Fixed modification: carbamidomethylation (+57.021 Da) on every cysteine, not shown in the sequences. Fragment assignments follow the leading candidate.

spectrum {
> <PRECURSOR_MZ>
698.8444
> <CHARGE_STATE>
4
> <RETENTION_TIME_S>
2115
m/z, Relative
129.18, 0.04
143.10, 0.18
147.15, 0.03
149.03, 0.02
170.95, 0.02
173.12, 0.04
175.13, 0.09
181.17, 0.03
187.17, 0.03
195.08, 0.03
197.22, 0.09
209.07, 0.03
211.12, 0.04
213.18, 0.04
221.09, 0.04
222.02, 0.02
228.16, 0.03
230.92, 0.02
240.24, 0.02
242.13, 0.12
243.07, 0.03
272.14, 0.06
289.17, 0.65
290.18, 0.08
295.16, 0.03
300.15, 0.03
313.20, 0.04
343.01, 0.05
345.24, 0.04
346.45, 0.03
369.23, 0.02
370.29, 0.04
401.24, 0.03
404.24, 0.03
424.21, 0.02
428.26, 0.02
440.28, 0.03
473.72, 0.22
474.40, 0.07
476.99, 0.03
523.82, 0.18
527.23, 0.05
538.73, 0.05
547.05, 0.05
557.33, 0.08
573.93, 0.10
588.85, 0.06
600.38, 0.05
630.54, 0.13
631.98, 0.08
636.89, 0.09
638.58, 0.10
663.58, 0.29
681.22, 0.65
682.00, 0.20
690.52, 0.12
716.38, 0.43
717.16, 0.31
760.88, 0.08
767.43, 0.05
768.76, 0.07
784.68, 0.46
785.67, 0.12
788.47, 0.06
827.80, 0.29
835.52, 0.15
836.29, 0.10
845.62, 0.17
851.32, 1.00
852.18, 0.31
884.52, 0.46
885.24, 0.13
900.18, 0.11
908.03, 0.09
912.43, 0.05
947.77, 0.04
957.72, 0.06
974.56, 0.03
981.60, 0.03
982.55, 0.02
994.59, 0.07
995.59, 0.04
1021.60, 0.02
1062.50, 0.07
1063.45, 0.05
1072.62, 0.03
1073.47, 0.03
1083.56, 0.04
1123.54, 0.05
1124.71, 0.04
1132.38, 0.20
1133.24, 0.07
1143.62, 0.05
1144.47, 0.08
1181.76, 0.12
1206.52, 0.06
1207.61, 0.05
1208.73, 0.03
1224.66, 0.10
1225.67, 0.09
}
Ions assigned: y1 at 175.13 | y2 at 289.17 | y3 at 404.24 | y8++ at 473.72 | y10++ at 573.93 | y11++ at 630.54 | y13++ at 716.38 | y14+++ at 523.82 | y15+++ at 557.33 | y16++ at 900.18 | y19++ at 1062.50 | y22+++ at 827.80 | y23+++ at 851.32 | y24+++ at 884.52 | y25+++ at 908.03 | b2 at 143.10 | b3 at 242.13 | b4 at 313.20 | b10 at 994.59 | b11 at 1123.54 | b12 at 1224.66 | b13++ at 681.22 | b15++ at 767.43 | b4-H2O at 295.16 | b5-H2O at 424.21 | y21+++ or y14++ at 784.68 | y15++ or b24+++ at 835.52 | b10 isotope at 995.59 | b11 isotope at 1124.71 | b12 isotope at 1225.67
Sequences that fit: {"AAVAEARPLDETHATLAEAGEREDNR": 0.99}
PTMs: none
Calculated monoisotopic mass: 2791.3485 Da
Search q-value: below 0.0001
Species: Mycolicibacterium smegmatis
Measured neutral mass: 2791.348 Da

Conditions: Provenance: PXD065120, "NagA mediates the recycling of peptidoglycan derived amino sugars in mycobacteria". Source organism: Mycolicibacterium smegmatis. Sample conditions: material: whole cells; medium: Middlebrook 7H9; time: mid-exponential phase (OD600 0.8); genotype: wild type. Protein digestion was performed with trypsin. Instrument used: Orbitrap Fusion. Fragment masses are of low resolution, good to about 0.5 m/z.